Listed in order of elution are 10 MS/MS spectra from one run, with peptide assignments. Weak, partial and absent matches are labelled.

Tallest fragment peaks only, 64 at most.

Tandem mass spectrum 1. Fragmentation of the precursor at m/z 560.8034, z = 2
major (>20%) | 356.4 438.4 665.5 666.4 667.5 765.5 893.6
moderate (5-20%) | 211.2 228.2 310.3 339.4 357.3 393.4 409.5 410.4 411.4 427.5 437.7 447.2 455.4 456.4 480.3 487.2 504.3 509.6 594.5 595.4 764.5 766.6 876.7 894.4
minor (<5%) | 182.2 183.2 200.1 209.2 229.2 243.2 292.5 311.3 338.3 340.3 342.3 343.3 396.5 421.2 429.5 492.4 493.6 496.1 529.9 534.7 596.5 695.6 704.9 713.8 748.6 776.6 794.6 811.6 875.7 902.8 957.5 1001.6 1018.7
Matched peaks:
- 310.3: y2+ +YK
- 409.5: y3+ +V
- 480.3: y4+ +A
- 595.4: y5+ +N[+0.9840]
- 666.4: y6+ +A
- 765.5: y7+ +V
- 893.6: y8+ +Q
- 504.3: y9++ +N
- 228.2: b2+ +LN
- 356.4: b3+ +Q
- 455.4: b4+ +V
- 811.6: b8+
- 211.2: b2-NH3+
- 338.3: b3-H2O+
- 339.4: b3-NH3+
- 438.4: b4-NH3+
- 957.5: b9-NH3+
- 200.1: a2+
- 456.4: b4+ isotope
- 596.5: y5+ isotope
- 667.5: y6+ isotope
- 766.6: y7+ isotope
- 894.4: y8+ isotope
What it could be:
* LNQVAN[+0.9840]AVYK (95%)

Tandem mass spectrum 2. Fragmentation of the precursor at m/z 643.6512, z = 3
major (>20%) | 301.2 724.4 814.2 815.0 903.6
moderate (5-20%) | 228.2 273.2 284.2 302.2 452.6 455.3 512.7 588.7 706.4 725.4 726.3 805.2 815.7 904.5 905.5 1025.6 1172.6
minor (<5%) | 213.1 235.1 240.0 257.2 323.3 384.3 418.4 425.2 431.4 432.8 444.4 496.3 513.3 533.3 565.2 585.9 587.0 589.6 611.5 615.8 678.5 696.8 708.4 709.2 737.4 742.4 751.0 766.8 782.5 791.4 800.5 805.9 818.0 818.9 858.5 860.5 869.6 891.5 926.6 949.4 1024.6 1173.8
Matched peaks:
- 678.5: y6+
- 903.6: y8+ +PQ
- 452.6: y8++
- 1172.6: y11+ +PGD
- 587.0: y11++
- 814.2: y15++
- 301.2: b2+ +YH
- 513.3: b4+ +PD
- 257.2: b4++
- 455.3: b8++
- 1024.6: b9+ +D
- 512.7: b9++
- 273.2: a2+
- 904.5: y8+ isotope
- 1173.8: y11+ isotope
What it could be:
* YHPDKNPGDPQAAEIFK at M+2 (60%)
* YHPDKNPGDPQ[+0.9840]AAEIFK at M+1 (15%)
* YHPDKN[+0.9840]PGDPQAAEIFK at M+1 (5%)
* another sequence or form (20%)

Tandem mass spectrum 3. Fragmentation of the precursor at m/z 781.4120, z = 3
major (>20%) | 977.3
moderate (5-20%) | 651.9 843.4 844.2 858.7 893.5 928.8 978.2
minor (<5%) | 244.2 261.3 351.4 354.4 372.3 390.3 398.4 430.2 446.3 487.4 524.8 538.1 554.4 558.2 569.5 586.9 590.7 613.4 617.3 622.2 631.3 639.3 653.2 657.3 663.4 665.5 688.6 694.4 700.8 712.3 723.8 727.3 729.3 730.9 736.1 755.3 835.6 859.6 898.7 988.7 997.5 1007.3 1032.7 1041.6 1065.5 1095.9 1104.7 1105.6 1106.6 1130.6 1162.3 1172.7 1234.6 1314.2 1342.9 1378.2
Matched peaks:
- 858.7: y8+
- 1172.7: y11+ +VSK
- 586.9: y11++
- 700.8: y14++ +GAV
- 736.1: y15++ +A
- 843.4: y17++ +SQ
- 893.5: y18++ +V
- 928.8: y19++ +A
- 977.3: y20++ +P
- 651.9: y20+++
- 694.4: y21+++ +Q
- 657.3: b7+
- 639.3: b7-H2O+
- 859.6: y8+ isotope
What it could be:
* SSSQPAVSQAGAVVSKPTTLPSSR (90%)

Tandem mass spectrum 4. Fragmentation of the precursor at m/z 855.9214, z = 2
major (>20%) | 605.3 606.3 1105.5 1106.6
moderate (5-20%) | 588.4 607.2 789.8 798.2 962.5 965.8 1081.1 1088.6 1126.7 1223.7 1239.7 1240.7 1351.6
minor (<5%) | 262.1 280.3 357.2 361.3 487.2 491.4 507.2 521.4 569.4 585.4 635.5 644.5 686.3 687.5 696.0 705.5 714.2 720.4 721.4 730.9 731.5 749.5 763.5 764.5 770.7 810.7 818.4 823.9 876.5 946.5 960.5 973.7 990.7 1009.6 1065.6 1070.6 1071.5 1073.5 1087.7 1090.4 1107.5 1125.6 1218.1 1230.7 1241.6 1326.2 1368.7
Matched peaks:
- 361.3: y2+ +WR
- 605.3: y4+ +PF
- 720.4: y5+ +D
- 962.5: y7+ +KN
- 1125.6: y8+ +Y
- 1239.7: y9+ +N
- 585.4: b5+
- 876.5: b7+ +YK
- 990.7: b8+ +N
- 1105.5: b9+ +D
- 491.4: y3-NH3+
- 588.4: y4-NH3+
- 1088.6: b9-NH3+
- 606.3: y4+ isotope
- 1106.6: b9+ isotope
- 1240.7: y9+ isotope
What it could be:
* DNIKNYKNDPFWR at M+1 (95%)

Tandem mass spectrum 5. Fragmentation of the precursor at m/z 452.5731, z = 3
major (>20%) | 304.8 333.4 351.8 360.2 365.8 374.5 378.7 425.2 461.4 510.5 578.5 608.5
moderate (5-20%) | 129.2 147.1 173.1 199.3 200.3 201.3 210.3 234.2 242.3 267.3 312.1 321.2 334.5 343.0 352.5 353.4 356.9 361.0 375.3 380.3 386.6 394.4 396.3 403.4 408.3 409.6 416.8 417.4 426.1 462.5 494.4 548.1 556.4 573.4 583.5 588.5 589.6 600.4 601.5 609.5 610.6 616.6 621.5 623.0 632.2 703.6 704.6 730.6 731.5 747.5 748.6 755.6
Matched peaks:
- 147.1: y1+ +K
- 234.2: y2+ +S
- 333.4: y3+ +V
- 461.4: y4+ +Q
- 608.5: y5+ +F
- 304.8: y5++
- 755.6: y6+ +F
- 621.5: y10++
- 242.3: b2+ +LK
- 600.4: b5+ +EDN
- 747.5: b6+ +F
- 374.5: b6++
- 129.2: y1-H2O+
- 462.5: y4+ isotope
- 601.5: b5+ isotope
- 609.5: y5+ isotope
- 748.6: b6+ isotope
What it could be:
* LKEDNFFQVSK at M+1 (99%)

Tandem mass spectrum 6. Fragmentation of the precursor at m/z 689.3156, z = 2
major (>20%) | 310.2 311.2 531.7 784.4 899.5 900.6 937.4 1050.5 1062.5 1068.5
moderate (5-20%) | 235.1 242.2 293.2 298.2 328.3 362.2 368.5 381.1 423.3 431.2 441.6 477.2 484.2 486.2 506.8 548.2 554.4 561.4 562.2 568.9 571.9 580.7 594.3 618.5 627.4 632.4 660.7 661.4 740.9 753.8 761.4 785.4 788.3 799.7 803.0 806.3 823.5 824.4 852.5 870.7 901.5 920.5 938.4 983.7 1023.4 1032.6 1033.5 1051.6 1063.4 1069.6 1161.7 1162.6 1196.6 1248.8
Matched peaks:
- 310.2: y2+ +KY
- 423.3: y3+ +I
- 554.4: y4+ +M
- 784.4: y6+ +TE
- 899.5: y7+ +D
- 1062.5: y8+ +Y
- 1161.7: y9+ +V
- 594.3: b5+
- 824.4: b7+ +TE
- 1068.5: b9+ +MI
- 1196.6: b10+ +K
- 293.2: y2-NH3+
- 298.2: b3-H2O+
- 806.3: b7-H2O+
- 937.4: b8-H2O+
- 1050.5: b9-H2O+
- 785.4: y6+ isotope
- 938.4: b8-H2O+ isotope
- 1051.6: b9-H2O+ isotope
- 1063.4: y8+ isotope
- 1069.6: b9+ isotope
What it could be:
* ESVYDTEMIKY (99%)

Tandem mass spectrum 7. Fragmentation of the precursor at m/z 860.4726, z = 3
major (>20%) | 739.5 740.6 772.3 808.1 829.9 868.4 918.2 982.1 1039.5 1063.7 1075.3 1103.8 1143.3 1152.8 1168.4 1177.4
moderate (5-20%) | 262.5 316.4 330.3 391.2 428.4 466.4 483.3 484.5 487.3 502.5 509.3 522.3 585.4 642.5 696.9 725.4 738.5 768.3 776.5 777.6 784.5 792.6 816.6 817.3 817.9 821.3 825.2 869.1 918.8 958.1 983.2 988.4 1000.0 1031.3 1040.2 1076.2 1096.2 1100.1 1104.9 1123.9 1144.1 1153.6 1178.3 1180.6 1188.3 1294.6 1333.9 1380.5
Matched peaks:
- 642.5: y5+
- 739.5: y6+ +P
- 1063.7: y9+ +PVK
- 696.9: y12++ +SNK
- 725.4: y13++ +G
- 868.4: y15++ +VW
- 982.1: y17++ +EV
- 1039.5: y18++ +N[+0.9840]
- 1075.3: y19++ +A
- 1103.8: y20++ +G
- 1177.4: y21++ +F
- 502.5: b5+
- 585.4: b11-H2O++
- 740.6: y6+ isotope
What it could be:
* LIFGAN[+0.9840]EVVWGSNKPVKPPLQER (50%)
* LIFGANEVVWGSN[+0.9840]KPVKPPLQER (30%)
* another sequence or form (20%)

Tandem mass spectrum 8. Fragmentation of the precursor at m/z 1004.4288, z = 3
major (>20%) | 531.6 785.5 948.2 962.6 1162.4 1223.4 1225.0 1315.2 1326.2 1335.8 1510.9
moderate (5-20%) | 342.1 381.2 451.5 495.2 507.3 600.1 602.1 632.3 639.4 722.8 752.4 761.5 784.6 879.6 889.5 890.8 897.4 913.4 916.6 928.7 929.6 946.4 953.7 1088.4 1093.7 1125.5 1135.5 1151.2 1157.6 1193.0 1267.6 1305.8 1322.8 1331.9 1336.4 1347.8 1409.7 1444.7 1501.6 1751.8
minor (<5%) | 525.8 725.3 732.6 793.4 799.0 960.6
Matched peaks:
- 342.1: y2+ +YC[+57.0215]
- 1223.4: y9+
- 1501.6: y11+ +N[+0.9840]Y
- 1751.8: y13+ +SY
- 1135.5: y17++
- 1305.8: y20++ +NLL
- 928.7: b8+
- 1088.4: b9+ +C[+57.0215]
- 1347.8: b12+ +ATS
- 1510.9: b13+ +Y
- 1193.0: b20++
- 1335.8: b22++ +WV
- 953.7: y15-H2O++
- 962.6: y15++ or y7-H2O+
What it could be:
* GSKENLLWC[+57.0215]ATSYN[+0.9840]YDQDHTWVYC[+57.0215] (85%)
* another sequence or form (15%)

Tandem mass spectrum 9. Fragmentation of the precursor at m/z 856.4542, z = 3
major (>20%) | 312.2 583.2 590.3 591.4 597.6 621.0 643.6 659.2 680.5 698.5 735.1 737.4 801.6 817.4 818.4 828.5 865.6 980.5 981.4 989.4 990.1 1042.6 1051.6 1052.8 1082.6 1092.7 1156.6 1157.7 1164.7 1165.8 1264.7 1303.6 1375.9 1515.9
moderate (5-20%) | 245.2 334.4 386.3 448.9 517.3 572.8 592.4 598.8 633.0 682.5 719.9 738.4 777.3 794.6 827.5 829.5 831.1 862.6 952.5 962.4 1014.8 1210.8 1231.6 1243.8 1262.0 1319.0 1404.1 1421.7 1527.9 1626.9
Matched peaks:
- 590.3: y5+
- 737.4: y6+ +F
- 865.6: y7+ +K
- 980.5: y8+ +D
- 1051.6: y9+ +A
- 1164.7: y10+ +I
- 583.2: y10++
- 818.4: y21+++
- 698.5: b6+
- 1156.6: b10+
- 1515.9: b13+ +FVI
- 989.4: b17++
- 1210.8: b21++
- 680.5: b6-H2O+
- 827.5: b7-H2O+
- 828.5: b7-NH3+
- 643.6: b11-H2O++
- 738.4: y6+ isotope
- 829.5: b7-NH3+ isotope
- 981.4: y8+ isotope
- 1157.7: b10+ isotope
- 1165.8: y10+ isotope
What it could be:
* NRVNITFPVDFVIADKFEENAK at M+1 (90%)

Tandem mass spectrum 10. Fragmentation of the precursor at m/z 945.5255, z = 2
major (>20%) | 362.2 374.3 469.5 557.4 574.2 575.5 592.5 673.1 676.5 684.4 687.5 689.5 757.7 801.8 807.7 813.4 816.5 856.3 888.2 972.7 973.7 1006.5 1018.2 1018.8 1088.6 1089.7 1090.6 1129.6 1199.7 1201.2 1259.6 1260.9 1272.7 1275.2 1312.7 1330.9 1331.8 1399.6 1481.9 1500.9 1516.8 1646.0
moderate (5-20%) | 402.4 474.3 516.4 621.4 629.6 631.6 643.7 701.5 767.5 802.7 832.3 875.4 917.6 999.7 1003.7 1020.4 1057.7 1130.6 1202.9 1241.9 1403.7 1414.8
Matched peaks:
- 374.3: y3+ +AQR
- 574.2: y5+ +TV
- 917.6: y8+ +DVQ[+0.9840]
- 1018.8: y9+ +T
- 1089.7: y10+ +A
- 1202.9: y11+ +L
- 1259.6: y12+ +G
- 1330.9: y13+ +A
- 1500.9: y15+ +GL
- 807.7: y16++ +I
- 631.6: b6+
- 801.8: b8+ +GL
- 973.7: b10+ +AT
- 1088.6: b11+ +D
- 1516.8: b15+
- 557.4: y5-NH3+
- 1312.7: y13-H2O+
- 362.2: a3+
- 1090.6: y10+ isotope
- 1331.8: y13+ isotope
What it could be:
* LYIGLAGLATDVQ[+0.9840]TVAQR (80%)
* another sequence or form (20%)

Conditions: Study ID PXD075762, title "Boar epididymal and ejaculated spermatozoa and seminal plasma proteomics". The sample comes from Sus scrofa domesticus. Sample details: strain: Pietrain; material: epididymal spermatozoa; health: mature fertile; fraction: gel band 15; extract: SDS extraction, SDS-PAGE in-gel tryptic digest. Proteolysis was carried out with trypsin. The peptide ions were fragmented by CID; the mass spectrometer was LTQ Orbitrap Velos. Fragment masses are of low resolution, good to about 0.5 m/z.